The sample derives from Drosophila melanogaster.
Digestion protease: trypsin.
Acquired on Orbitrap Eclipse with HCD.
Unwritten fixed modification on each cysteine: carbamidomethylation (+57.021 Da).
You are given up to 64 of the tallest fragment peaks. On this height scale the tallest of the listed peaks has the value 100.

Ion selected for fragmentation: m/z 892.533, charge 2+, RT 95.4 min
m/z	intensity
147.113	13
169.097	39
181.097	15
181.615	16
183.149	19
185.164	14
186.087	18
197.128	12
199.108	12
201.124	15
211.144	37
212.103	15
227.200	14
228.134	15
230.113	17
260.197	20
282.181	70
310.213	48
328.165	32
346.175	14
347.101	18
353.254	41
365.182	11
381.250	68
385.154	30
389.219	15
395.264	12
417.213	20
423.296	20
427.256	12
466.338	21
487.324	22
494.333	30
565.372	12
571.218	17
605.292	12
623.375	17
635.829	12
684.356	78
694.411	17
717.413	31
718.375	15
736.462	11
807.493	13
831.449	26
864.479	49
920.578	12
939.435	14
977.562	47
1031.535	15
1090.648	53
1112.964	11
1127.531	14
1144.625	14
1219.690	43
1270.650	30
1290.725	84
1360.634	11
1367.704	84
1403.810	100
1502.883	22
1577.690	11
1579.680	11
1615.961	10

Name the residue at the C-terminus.
Lysine, K.

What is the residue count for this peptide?
It has 16 residues.

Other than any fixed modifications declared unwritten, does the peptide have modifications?
No modification to report.

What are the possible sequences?
1. APLVLAELLFTENIIK: 99%

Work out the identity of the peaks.
1403.810 [y12], 1290.725 [y11], 282.181 [b3], 381.250 [b4], 1090.648 [y9], 864.479 [y7], 310.213 [PLV internal], 977.562 [y8], 1219.690 [y10], 353.254 [a4], 169.097 [b2], 211.144 [PL internal], 717.413 [y6], 494.333 [b5], 1502.883 [y13], 487.324 [y4], 466.338 [a5], 260.197 [y2], 423.296 [PLVL internal], 183.149 [PL-28 internal], 694.411 [b7], 623.375 [PLVLAE internal], 228.134 [NI internal], 807.493 [b8], 147.113 [y1], 920.578 [b9], 427.256 [LAEL internal], 565.372 [b6], 1615.961 [y14]

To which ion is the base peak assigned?
m/z 1403.810 is y12: the last 12 residues (LAELLFTENIIK), charge 1+.

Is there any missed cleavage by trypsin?
Zero.